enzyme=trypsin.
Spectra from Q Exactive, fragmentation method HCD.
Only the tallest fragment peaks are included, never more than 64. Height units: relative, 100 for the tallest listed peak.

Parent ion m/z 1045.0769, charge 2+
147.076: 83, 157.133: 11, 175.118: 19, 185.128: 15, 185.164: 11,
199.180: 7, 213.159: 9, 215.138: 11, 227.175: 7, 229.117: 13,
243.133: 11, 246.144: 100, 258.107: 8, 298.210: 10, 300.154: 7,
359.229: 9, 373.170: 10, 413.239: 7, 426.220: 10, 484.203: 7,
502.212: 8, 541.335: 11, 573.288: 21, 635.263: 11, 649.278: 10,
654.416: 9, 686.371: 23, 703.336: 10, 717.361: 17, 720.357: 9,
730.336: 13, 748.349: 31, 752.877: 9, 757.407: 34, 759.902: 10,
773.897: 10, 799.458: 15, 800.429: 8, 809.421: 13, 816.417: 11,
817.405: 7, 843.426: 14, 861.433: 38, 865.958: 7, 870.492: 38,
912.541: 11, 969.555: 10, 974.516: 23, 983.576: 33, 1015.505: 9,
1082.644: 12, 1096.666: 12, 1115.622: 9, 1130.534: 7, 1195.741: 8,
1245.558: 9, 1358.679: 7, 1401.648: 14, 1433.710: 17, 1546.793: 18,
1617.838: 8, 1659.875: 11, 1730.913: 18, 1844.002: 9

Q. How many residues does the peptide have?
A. Residue count: 19.

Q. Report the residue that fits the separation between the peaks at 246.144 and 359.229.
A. Delta = 113.085; match: leucine or isoleucine (L/I) (residue mass 113.084).

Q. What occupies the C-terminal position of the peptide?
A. Glutamine, symbol Q.

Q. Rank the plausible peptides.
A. LGSDEFVLLSEKDILAIVQ
How sure: almost certain, 99%

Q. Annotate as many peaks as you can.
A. 246.14 y2 | 147.08 y1 | 861.43 b8 | 748.35 b7 | 974.52 b9 | 1546.79 b14 | 1730.91 b16 | 717.36 b13 2+ | 1433.71 b13 | 185.13 internal-LA | 843.43 b8-H2O | 229.12 y2-NH3 | 730.34 b7-H2O | 185.16 internal-VL-CO | 157.13 internal-LA-CO | 1659.88 b15 | 373.17 b4 | 298.21 internal-ILA | 649.28 b6 | 773.90 b14 2+ | 213.16 internal-VL | 1115.62 y10 | 359.23 y3 | 720.36 a7 | 1844.00 b17 | 502.21 b5 | 413.24 y4-NH3 | 227.18 internal-LL | 865.96 b16 2+ | 199.18 internal-LL-CO | 484.20 b5-H2O

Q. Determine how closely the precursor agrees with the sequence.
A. By calculation the m/z is 1045.0750, which means an error of +1.8 ppm.

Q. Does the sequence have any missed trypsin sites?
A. Uncut after K12; total 1.

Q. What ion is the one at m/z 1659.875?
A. The m/z 1659.875 peak is b15, meaning the first 15 residues (LGSDEFVLLSEKDIL), charge 1+.

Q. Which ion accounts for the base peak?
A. m/z 246.144, ion y2, the last 2 residues (VQ), charge 1+.